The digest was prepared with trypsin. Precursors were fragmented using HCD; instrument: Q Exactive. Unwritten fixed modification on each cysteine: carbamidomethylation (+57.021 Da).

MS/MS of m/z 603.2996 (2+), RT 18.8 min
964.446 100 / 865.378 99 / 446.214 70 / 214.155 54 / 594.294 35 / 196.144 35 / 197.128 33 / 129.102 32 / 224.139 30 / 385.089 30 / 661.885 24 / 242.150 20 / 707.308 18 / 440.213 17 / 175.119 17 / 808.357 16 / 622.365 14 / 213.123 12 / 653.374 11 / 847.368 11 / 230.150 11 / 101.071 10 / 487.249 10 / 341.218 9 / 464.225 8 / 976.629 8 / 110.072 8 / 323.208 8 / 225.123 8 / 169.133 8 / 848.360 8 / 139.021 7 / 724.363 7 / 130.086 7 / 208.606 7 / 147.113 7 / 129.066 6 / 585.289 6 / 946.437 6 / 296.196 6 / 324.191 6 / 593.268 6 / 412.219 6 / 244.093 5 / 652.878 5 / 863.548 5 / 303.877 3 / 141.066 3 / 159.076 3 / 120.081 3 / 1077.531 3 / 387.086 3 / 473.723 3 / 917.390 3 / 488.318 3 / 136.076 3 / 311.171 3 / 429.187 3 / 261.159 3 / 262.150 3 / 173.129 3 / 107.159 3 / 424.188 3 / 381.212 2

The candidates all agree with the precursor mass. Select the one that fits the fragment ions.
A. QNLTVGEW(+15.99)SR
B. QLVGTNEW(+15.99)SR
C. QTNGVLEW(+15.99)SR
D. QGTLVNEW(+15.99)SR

Choice B (QLVGTNEW(+15.99)SR). Matched ions (b and y): 5 for A, 11 for B, 5 for C and 6 for D.

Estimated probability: 0.90
Fragment annotation:
175.119 → y1
262.150 → y2
464.225 → y3
593.268 → y4
707.308 → y5
808.357 → y6
865.378 → y7
964.446 → y8
1077.531 → y9
242.150 → b2
341.218 → b3
446.214 → y3-18
847.368 → y7-18
848.360 → y7-17
424.188 → y7-18^2
946.437 → y8-18
473.723 → y8-18^2
224.139 → b2-18
225.123 → b2-17
323.208 → b3-18
324.191 → b3-17
381.212 → b4-17
724.363 → b7-18
101.071 → a1
214.155 → a2
594.294 → p-18^2
141.066 → internal GT-18
159.076 → internal GT
244.093 → internal NE